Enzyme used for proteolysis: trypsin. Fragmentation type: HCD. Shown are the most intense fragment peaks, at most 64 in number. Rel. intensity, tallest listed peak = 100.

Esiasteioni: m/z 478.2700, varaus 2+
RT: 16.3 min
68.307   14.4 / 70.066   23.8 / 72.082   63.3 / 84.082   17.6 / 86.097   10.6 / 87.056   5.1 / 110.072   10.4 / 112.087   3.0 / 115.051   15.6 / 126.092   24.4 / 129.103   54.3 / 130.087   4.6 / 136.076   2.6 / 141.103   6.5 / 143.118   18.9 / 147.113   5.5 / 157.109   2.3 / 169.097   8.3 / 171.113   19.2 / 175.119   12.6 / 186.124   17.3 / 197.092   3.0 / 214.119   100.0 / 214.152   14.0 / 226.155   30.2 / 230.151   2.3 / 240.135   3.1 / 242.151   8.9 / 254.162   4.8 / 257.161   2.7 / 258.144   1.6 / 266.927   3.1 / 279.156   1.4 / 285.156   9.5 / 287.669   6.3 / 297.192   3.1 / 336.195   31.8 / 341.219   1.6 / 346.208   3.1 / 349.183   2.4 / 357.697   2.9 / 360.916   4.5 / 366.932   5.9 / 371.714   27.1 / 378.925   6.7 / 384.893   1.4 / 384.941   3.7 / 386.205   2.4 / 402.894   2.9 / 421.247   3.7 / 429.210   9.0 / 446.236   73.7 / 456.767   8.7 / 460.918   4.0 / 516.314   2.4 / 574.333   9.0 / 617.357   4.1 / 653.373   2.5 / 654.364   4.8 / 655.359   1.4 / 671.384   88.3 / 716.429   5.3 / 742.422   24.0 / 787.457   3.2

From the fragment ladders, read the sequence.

The precursor at m/z 478.2700, charge 2+, has a neutral mass of 954.525 Da.

y series, C-terminal residue first, counted from water plus a proton (19.018):
y1 175.119: +156.101 = R
y3 349.183: +174.064 = tentatively S + S
y4 446.236: +97.053 = P
y5 574.333: +128.097 = K
y6 671.384: +97.051 = P
y7 742.422: +71.038 = A
Mass difference, last y ion to MH+: 213.11 = possibly G + R, or N + V (order not shown)

The b ions, taken from the N-terminus, build up from a proton (1.007):
b? 115.051: +114.044 = tentatively N, or G + G
b? 214.119: +99.068 = V
b? 285.156: +71.037 = A

Result: [gap 114.044]VAPKP[gap 174.064]R, incomplete where a mass is shown.

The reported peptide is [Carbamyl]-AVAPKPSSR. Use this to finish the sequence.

The gap of 114.044 is [Carbamyl]-A, calculated 114.043.
The gap of 174.064 is SS, calculated 174.064.
The whole peptide comes to 954.525 Da, against 954.525 measured.

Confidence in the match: 99%
Matched peaks:
214.119	b2
671.384	y6
446.236	y4
72.082	Imm-V
336.195	y6^2
226.155	internal PK
371.714	y7^2
742.422	y7
70.066	Imm-P
171.113	internal VA
143.118	internal VA-28
84.082	Imm-K-17
186.124	a2
115.051	b1
175.119	y1
285.156	b3
574.333	y5
429.210	y4-17
169.097	internal AP
141.103	internal AP-28
287.669	y5^2
87.056	a1
654.364	y6-17
421.247	y8^2
297.192	internal APK
112.087	Imm-R-17
257.161	a3
653.373	y6-18
349.183	y3
157.109	y1-18
279.156	y5-17^2